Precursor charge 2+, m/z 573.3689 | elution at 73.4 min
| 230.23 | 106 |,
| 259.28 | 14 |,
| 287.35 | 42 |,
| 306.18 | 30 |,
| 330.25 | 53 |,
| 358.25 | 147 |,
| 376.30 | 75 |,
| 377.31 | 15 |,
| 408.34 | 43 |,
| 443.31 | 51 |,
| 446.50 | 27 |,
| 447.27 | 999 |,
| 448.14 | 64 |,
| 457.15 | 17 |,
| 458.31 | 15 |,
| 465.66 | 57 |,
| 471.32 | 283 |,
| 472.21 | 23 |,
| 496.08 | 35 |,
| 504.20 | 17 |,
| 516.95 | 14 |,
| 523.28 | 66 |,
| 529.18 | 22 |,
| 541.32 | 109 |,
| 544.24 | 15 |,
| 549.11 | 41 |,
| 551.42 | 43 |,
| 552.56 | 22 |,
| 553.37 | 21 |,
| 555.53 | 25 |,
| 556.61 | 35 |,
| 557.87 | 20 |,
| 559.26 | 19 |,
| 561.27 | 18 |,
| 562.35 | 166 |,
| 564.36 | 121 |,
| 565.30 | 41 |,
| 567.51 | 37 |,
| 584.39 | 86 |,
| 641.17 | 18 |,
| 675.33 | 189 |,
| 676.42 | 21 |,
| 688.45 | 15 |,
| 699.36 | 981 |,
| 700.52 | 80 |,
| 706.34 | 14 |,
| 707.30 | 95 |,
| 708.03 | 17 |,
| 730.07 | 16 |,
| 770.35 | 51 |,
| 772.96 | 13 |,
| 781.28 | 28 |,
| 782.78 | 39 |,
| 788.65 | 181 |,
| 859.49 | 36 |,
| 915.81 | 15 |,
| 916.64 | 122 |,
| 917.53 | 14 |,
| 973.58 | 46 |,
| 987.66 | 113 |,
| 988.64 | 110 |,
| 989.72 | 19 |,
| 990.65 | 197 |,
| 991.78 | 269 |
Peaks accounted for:
a2: 330.25
b2: 358.25
y1: 376.30
y1 iso1: 377.31
a3: 443.31
y2: 447.27
y2 iso1: 448.14
b3: 471.32
b3 iso1: 472.21
y3: 562.35
parent-H2O^2: 564.36
b4: 584.39
y4: 675.33
y4 iso1: 676.42
b5: 699.36
b5 iso1: 700.52
y5: 788.65
y6: 859.49
Match: (tmt)-GAIIDAK(tmt) 0.99
Modifications: a TMT 6/10/11-plex tag on the N-terminus and a TMT 6/10/11-plex tag on K7
Calculated mass: 1144.7222 Da
Precursor error: +1.0 ppm
Explained intensity: 62%
Bonds covered: 6 of 6
Protein: Small ribosomal subunit protein uS5 (PAPYR_3438, A0ABQ9YN29)
Species: Paratrimastix pyriformis

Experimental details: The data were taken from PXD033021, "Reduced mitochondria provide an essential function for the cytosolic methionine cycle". This sample is of Paratrimastix pyriformis origin. Digestion protease: trypsin. Measured on Orbitrap Fusion (CID). Fragment m/z values are accurate only to about 0.5.